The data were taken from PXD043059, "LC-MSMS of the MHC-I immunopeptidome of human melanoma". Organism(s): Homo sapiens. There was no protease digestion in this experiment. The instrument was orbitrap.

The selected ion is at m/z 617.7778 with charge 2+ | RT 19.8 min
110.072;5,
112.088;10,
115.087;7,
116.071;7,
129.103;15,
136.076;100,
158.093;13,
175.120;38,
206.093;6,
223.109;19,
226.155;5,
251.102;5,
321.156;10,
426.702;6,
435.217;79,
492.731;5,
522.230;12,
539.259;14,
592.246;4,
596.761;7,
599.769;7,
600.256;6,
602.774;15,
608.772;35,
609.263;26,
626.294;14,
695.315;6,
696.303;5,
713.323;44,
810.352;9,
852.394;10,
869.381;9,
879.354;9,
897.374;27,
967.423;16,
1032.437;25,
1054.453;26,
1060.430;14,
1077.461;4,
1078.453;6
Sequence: YSDRSSGGSYR
Confidence in the match: very strong
Alternatives: none in contention
Modifications: none
Calculated monoisotopic mass: 1233.5374 Da
Intensity explained: 87%
Source protein: Cold-inducible RNA-binding protein (CIRBP, Q14011)
Residues: 151-161
Protein's organism: Homo sapiens
Precursor neutral mass: 1233.541 Da
Stretches of unproven order: Y1-S2
Ions assigned:
- y1, 175.120
- y5, 539.259
- y6, 626.294
- y7, 713.323
- y8++, 435.217
- y9++, 492.731
- b2, 251.102
- b4, 522.230
- b5, 609.263
- b6, 696.303
- b8, 810.352
- b9, 897.374
- b10, 1060.430
- y1-NH3, 158.093
- y2-NH3, 321.156
- y7-H2O, 695.315
- y8-NH3, 852.394
- y8-NH3++, 426.702
- y9-NH3, 967.423
- y10-NH3, 1054.453
- b5-NH3, 592.246
- b9-H2O, 879.354
- a2, 223.109
- a9, 869.381
- a10, 1032.437
- p-H2O++, 608.772
- R-NH3 immonium, 112.088
- Y immonium, 136.076